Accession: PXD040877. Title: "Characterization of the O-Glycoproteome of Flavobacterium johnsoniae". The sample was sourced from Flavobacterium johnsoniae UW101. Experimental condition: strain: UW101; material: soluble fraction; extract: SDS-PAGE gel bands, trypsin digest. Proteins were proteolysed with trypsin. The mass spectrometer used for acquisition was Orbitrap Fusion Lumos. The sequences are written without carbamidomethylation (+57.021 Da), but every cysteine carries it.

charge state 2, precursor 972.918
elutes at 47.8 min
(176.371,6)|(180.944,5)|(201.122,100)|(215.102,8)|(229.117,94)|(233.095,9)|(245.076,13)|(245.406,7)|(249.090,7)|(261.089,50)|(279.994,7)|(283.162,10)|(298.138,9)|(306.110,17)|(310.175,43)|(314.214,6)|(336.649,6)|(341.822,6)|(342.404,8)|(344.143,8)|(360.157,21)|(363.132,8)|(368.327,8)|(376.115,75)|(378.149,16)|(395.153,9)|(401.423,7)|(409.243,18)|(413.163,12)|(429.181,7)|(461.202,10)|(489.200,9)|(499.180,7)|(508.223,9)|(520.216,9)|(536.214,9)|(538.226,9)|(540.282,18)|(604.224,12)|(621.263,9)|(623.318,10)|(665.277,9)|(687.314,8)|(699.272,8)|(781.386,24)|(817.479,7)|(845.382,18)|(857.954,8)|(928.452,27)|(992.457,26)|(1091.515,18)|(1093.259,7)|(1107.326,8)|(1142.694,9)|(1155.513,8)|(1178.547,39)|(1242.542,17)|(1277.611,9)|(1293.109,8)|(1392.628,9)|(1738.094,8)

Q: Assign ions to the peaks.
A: y2 +YK (310.175); y3 +V (409.243); y4 +M (540.282); y5 +M(+15.99) (687.314); y7 +GT (845.382); y8 +F (992.457); y9 +Y (1155.513); y10 +S (1242.542); b2 +DL (229.117); b3 +M (360.157); b4 +E (489.200); b5 +D (604.224); y5-CH4SO (623.318); y7-CH4SO (781.386); y8-CH4SO (928.452); y9-CH4SO (1091.515); y10-CH4SO (1178.547); y11-CH4SO (1277.611); a2 (201.122); a4 (461.202); int. GTM(+15.99) (306.110); int. EDV (344.143); int. MED (376.115); int. M(+15.99)MV (378.149)

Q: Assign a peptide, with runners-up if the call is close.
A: DLMEDVSYFGTM(+15.99)MVYK
Confidence: high, 98%

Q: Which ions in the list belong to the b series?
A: b2, b3, b4 and b5.